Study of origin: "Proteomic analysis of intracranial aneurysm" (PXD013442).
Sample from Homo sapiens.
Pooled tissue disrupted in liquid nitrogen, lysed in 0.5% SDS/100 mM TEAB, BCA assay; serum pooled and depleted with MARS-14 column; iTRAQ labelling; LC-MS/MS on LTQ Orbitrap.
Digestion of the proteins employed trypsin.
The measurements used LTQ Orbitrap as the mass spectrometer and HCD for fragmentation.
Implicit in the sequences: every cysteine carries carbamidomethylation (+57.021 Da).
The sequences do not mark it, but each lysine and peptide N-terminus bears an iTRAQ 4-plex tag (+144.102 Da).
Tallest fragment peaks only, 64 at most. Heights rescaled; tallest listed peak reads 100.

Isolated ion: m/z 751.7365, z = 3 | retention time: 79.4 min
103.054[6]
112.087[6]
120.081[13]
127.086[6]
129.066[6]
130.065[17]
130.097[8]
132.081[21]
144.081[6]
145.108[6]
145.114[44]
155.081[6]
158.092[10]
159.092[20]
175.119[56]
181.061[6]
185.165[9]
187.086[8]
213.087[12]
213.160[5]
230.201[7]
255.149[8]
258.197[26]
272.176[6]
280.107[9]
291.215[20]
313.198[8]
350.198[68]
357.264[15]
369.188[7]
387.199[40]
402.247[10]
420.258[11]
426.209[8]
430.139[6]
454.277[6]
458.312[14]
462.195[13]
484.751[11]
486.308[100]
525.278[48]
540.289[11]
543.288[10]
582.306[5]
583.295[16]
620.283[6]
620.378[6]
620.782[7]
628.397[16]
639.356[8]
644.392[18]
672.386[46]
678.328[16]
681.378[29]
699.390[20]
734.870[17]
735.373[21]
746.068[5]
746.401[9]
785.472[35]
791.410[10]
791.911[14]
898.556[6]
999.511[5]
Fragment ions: {"y1": 175.119, "y3": 387.199, "y6": 699.390, "y6^2": 350.198, "y9^2": 484.751, "y12^2": 678.328, "y13^2": 734.870, "y14^2": 791.410, "b1": 258.197, "b2": 357.264, "b3": 486.308, "b4": 672.386, "b5": 785.472, "b6": 898.556, "y1-NH3": 158.092, "y3-H2O": 369.188, "y5-H2O": 582.306, "y5-NH3": 583.295, "y6-H2O": 681.378, "y11-NH3^2": 620.283, "a1": 230.201, "a3": 458.312, "a4": 644.392, "parent-NH3^3": 746.068, "internal GP-CO": 127.086, "internal GP": 155.081, "internal IV-CO": 185.165, "internal PD": 213.087, "internal IV": 213.160, "internal VGR": 313.198, "internal GRPD": 426.209, "internal CGPD": 430.139, "internal PDVGR": 525.278, "imm R-NH3": 112.087, "imm W": 159.092, "whole tag": 145.108, "y11-NH3^2+i": 620.782, "y13^2+i": 735.373, "parent-NH3^3+i": 746.401, "y14^2+i": 791.911}
Peptide: LVEWIIVQCGPDVGRPDR, near certain, 99%
Modified residues: only the fixed ones | Chemical formula: C97[13C]3H161N28[15N]O28S | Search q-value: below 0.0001 | Protein's organism: Homo sapiens | Precursor neutral mass: 2252.188 Da